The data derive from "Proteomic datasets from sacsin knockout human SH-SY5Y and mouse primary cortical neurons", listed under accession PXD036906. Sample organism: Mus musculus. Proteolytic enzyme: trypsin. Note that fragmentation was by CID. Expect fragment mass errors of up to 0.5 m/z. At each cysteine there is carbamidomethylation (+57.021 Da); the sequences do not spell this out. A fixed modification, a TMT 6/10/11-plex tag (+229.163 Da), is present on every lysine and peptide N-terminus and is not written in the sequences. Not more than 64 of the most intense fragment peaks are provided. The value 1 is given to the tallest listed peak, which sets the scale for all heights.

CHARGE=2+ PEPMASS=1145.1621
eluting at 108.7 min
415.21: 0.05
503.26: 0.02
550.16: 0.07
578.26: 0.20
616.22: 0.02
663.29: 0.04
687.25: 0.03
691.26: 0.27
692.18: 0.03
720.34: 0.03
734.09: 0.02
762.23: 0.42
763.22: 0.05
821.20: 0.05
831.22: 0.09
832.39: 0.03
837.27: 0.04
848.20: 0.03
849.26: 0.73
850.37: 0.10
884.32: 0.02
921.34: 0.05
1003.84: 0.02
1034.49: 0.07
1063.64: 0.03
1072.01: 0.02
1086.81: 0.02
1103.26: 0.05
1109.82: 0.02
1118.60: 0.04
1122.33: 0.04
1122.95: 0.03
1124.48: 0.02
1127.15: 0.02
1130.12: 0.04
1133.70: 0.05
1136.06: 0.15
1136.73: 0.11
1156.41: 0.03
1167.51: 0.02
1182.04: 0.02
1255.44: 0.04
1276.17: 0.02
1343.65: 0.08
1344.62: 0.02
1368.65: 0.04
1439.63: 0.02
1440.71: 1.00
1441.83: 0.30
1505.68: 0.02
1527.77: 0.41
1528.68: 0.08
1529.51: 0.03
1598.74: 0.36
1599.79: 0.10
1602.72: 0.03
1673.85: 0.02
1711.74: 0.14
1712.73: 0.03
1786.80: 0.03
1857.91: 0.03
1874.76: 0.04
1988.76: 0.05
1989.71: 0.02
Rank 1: ANYLASPPLVIAYAIAGTVR (99%)
PTMs: only the fixed ones
Calculated mass: 2288.3095 Da
Mass error: +0.0 ppm
Share of listed intensity explained: 86%
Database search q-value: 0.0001
Protein match: Cytoplasmic aconitate hydratase (Aco1, P28271)
Residues: 548-567
Taxon: Mus musculus
Observed mass: 2288.310 Da
Residues the ladder does not order: A1-N2, P8-L9, A16-R20
Explained peaks: b2 at 415.21, y5 at 503.26, a3 at 550.16, b3 at 578.26, y6 at 616.22, a4 at 663.29, y7 at 687.25, b4 at 691.26, b4 13C at 692.18, b5 at 762.23, b5 13C at 763.22, b6-H2O at 831.22, b6 at 849.26, y8 at 850.37, y9 at 921.34, y10 at 1034.49, precursor-H2O²⁺ at 1136.06, precursor-NH3²⁺ at 1136.73, b9 at 1156.41, b10 at 1255.44, y13 at 1343.65, y13 13C at 1344.62, b11 at 1368.65, b12 at 1439.63, y14 at 1440.71, y14 13C at 1441.83, y15 at 1527.77, y15 13C at 1528.68, y16 at 1598.74, y16 13C at 1599.79, b13 at 1602.72, b14 at 1673.85, y17 at 1711.74, y17 13C at 1712.73, b15 at 1786.80